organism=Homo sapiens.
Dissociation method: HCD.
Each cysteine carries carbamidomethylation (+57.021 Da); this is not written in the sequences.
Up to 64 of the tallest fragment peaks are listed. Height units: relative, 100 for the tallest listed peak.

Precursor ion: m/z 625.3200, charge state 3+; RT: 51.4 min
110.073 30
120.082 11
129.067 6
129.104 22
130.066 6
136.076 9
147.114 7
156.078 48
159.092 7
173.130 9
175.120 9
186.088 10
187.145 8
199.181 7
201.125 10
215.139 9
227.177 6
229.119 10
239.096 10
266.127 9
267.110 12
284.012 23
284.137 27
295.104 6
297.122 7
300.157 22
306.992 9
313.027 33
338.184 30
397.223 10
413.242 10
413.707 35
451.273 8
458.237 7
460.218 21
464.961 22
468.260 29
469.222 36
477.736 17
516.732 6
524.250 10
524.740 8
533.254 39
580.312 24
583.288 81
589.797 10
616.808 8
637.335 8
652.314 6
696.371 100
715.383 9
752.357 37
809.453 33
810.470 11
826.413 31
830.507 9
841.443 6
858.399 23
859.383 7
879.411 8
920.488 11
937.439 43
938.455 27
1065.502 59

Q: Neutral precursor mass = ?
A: 1872.938 Da, i.e. (m/z − 1.00728) × 3.

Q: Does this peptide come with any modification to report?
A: No, nothing to report.

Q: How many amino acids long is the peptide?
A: 17 residues long.

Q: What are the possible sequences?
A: SIHLEGDGQQLLDALQH
Probability: 99%

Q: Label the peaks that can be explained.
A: immonium H = 110.073 | y1 = 156.078 | a2 = 173.130 | int. GQ = 186.088 | int. LL-CO = 199.181 | b2 = 201.125 | int. LL = 227.177 | int. LD = 229.119 | y2-H2O = 266.127 | y2-NH3 = 267.110 | y2 = 284.137 | int. LEG = 300.157 | b3 = 338.184 | y3 = 397.223 | int. LLDA = 413.242 | b4 = 451.273 | b9-H2O^2 = 460.218 | y4 = 468.260 | b9^2 = 469.222 | b10-H2O^2 = 524.250 | b10-NH3^2 = 524.740 | b10^2 = 533.254 | b5 = 580.312 | y5 = 583.288 | b11^2 = 589.797 | b6 = 637.335 | y6 = 696.371 | b7 = 752.357 | y7 = 809.453 | y8-NH3 = 920.488 | b9 = 937.439 | b10 = 1065.502

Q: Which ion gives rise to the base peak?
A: What appears at m/z 696.371 is y6, namely the last 6 residues (LDALQH), charge 1+.

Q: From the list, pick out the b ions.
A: b2, b3, b4, b5, b6, b7, b9, b10 and b11.